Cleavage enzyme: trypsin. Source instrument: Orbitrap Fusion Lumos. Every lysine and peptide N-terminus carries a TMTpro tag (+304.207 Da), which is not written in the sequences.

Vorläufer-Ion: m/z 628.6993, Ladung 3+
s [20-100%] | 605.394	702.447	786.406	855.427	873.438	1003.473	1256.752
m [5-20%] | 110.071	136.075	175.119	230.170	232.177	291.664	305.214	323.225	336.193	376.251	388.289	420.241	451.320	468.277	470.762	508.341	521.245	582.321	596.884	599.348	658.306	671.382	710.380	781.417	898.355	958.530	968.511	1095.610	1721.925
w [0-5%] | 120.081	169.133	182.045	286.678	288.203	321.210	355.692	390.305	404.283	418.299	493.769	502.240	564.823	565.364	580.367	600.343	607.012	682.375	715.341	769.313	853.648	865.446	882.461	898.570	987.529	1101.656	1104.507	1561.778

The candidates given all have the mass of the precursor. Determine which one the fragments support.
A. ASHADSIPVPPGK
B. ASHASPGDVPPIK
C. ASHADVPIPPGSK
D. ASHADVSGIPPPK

The answer is A. Matched b and y ions per candidate: 12 for A, 5 for B, 7 for C and 6 for D.

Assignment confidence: 0.99
Assigned peaks: 110.071: immonium H, 305.214: intact tag, 336.193: b4^2, 376.251: b1, 451.320: y1, 493.769: b7^2, 508.341: y2, 600.343: b3, 605.394: y3, 671.382: b4, 702.447: y4, 786.406: b5, 855.427: b6-H2O, 873.438: b6, 898.570: y6, 968.511: b7-H2O